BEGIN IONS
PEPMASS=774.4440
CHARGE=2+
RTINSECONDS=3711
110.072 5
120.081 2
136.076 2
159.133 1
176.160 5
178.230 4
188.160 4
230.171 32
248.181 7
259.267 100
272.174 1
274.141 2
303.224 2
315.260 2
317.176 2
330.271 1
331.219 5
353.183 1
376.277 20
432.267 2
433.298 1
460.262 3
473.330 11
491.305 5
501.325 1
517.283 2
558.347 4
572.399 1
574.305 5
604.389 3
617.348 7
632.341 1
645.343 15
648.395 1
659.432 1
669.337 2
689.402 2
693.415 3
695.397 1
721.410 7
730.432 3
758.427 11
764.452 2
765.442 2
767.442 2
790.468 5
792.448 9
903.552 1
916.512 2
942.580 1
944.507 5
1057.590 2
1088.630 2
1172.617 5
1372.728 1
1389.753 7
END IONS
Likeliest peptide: [TMT6plex]-TEGGAIWLDK[TMT6plex]
Confidence in the match: very strong, 99%
Elemental formula: C65[13C]8H116N14[15N]2O20 | Calculated mass: 1546.8761 Da | Bond coverage: 9 of 9 | From protein: Tyrosine--tRNA ligase 1 (tyrS1, P22326) | Precursor neutral mass: 1546.873 Da
Annotated peaks: 376.277 (y1) | 491.305 (y2) | 604.389 (y3) | 790.468 (y4) | 903.552 (y5) | 1088.630 (y8) | 331.219 (b1) | 460.262 (b2) | 517.283 (b3) | 574.305 (b4) | 645.343 (b5) | 758.427 (b6) | 944.507 (b7) | 1057.590 (b8) | 1172.617 (b9) | 303.224 (a1) | 432.267 (a2) | 617.348 (a5) | 730.432 (a6) | 916.512 (a7) | 765.442 (prec-H2O++) | 230.171 (cleaved tag)

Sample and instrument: Sample species: Bacillus subtilis PY79. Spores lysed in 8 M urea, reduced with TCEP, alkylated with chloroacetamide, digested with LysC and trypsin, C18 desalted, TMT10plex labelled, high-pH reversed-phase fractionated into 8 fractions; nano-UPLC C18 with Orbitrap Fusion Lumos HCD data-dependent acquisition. Recorded for this sample: strain: PY79; material: mature spores; extract: high pH reversed-phase peptide fraction; fraction: 4. The digesting enzyme was trypsin.